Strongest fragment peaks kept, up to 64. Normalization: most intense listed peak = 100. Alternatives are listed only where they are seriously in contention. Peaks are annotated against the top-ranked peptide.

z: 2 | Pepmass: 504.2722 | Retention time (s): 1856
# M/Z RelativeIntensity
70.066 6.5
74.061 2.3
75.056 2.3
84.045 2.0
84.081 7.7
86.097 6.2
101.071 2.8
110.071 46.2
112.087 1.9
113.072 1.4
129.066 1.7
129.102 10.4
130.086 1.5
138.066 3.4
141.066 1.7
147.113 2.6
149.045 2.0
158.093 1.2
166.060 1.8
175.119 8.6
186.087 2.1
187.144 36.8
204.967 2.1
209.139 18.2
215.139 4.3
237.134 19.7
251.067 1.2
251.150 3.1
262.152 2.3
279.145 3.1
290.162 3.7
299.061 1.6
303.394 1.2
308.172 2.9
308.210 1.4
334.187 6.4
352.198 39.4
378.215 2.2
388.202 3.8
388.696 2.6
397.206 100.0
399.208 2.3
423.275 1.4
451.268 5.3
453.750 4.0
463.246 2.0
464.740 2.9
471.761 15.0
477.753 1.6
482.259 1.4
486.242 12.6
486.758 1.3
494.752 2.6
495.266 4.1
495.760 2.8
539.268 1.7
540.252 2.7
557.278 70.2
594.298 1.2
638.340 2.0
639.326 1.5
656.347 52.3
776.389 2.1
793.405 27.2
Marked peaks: 175.119 = y1 +R; 262.152 = y2 +S; 399.208 = y3 +H; 486.242 = y4 +S; 557.278 = y5 +A; 279.145 = y5 2+; 656.347 = y6 +V; 793.405 = y7 +H; 397.206 = y7 2+; 453.750 = y8 2+ +I; 215.139 = b2 +TI; 352.198 = b3 +H; 451.268 = b4 +V; 158.093 = y1-NH3; 539.268 = y5-H2O; 540.252 = y5-NH3; 638.340 = y6-H2O; 639.326 = y6-NH3; 776.389 = y7-NH3; 388.202 = y7-H2O 2+; 388.696 = y7-NH3 2+; 334.187 = b3-H2O; 74.061 = a1; 187.144 = a2; 423.275 = a4; 495.266 = p-H2O 2+; 495.760 = p-NH3 2+; 209.139 = int. HV-CO; 237.134 = int. HV; 251.150 = int. IH; 308.172 = int. HVA; 86.097 = imm. L/I; 110.071 = imm. H; 112.087 = imm. R-NH3
Best hit: TIHVASHSR
Posterior probability: 0.99
Mods: none | Monoisotopic mass: 1006.5308 Da | Precursor mass error: -1.0 ppm | Observed mass: 1006.530 Da | Order not fixed by the main ion series: none

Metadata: Protein cleavage by trypsin. MS instrument: Orbitrap Fusion | fragmentation: HCD.